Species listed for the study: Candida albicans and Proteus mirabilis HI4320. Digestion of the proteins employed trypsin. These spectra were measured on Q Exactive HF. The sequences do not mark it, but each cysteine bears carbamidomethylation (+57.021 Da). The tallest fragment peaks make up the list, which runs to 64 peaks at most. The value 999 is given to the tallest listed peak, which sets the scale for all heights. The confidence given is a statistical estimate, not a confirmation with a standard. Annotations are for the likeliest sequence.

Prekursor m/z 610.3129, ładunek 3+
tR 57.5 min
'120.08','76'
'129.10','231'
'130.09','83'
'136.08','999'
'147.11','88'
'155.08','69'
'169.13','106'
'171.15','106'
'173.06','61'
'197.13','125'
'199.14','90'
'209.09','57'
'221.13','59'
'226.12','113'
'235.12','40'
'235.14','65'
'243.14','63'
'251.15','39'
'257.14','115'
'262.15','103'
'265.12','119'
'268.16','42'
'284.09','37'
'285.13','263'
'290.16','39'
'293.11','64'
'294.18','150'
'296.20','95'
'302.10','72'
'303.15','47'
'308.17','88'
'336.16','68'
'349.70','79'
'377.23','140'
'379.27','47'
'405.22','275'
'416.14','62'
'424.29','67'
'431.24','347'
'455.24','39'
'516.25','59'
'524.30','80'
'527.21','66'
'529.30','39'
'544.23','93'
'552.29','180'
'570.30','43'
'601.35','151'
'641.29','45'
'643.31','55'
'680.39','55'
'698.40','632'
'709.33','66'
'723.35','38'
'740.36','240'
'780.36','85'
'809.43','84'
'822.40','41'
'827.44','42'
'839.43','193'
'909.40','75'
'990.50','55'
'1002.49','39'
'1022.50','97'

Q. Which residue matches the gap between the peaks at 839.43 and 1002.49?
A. The gap comes to 163.06. The residue that fits is tyrosine (Y), residue mass 163.06.

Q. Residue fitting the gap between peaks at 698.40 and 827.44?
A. The match is glutamate (E): gap 129.04, residue mass 129.04.

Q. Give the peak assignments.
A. 120.08 is F immonium | 129.10 is y1-H2O | 130.09 is y1-NH3 | 136.08 is Y immonium | 147.11 is y1 | 155.08 is PG internal | 169.13 is PV-CO internal | 171.15 is VV-CO internal | 173.06 is b2 | 197.13 is PV internal | 199.14 is VV internal | 243.14 is NK internal | 251.15 is IH internal | 257.14 is HF-CO internal | 265.12 is YE-CO internal | 268.16 is PGI internal | 284.09 is b3-H2O | 285.13 is HF internal | 293.11 is YE internal | 294.18 is y2 | 296.20 is PVV internal | 302.10 is b3 | 308.17 is GIH internal | 349.70 is y6^2 | 405.22 is PGIH internal | 416.14 is b4 | 424.29 is KPVV internal | 431.24 is y3 | 455.24 is GIHF internal | 527.21 is b5-NH3 | 544.23 is b5 | 552.29 is PGIHF internal | 601.35 is y5 | 641.29 is b6 | 643.31 is b12^2 | 698.40 is y6 | 740.36 is b7 | 809.43 is y7-H2O | 822.40 is b8-NH3 | 827.44 is y7 | 839.43 is b8 | 990.50 is y8 | 1002.49 is b9

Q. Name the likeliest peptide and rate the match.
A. {"DGENKPVVYEPGIHFK": 0.99}

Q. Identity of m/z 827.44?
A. The annotation at m/z 827.44 is y7, which stands for the last 7 residues (EPGIHFK), charge 1+.

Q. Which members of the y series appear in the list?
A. y1, y2, y3, y5, y6, y7 and y8.

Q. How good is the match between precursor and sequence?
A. Since the calculated m/z is 610.3125, the error works out to +0.7 ppm.